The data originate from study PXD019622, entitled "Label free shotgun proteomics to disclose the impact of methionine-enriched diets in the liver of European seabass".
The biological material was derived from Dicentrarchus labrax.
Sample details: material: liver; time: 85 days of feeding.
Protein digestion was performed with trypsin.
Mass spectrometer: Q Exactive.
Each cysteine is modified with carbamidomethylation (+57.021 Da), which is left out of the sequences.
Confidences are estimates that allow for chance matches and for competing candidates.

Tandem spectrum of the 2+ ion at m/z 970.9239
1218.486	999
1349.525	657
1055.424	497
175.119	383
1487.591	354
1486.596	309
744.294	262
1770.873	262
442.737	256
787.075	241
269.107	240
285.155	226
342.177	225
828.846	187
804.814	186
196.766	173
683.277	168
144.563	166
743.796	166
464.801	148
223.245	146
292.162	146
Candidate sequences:
* NGIGIHMYTCNTSMADR (confidence 90%)
Calculated monoisotopic mass: 1939.8339 Da; Intensity explained: 70%; Backbone bonds with an ion: 7 of 16; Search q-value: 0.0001; Protein: Homogentisate 1,2-dioxygenase (hgd, A0A8C4HIJ2); Residues: 141-157; Precursor neutral mass: 1939.833 Da; Stretches of unproven order: N1-I3, T9-D16
Fragment matches:
- 175.119: y1
- 1055.424: y9
- 1218.486: y10
- 1349.525: y11
- 1486.596: y12
- 743.796: y12^2
- 828.846: y14^2
- 285.155: b3
- 342.177: b4
- 269.107: int(HM)
- 744.294: y12^2+i
- 1487.591: y12+i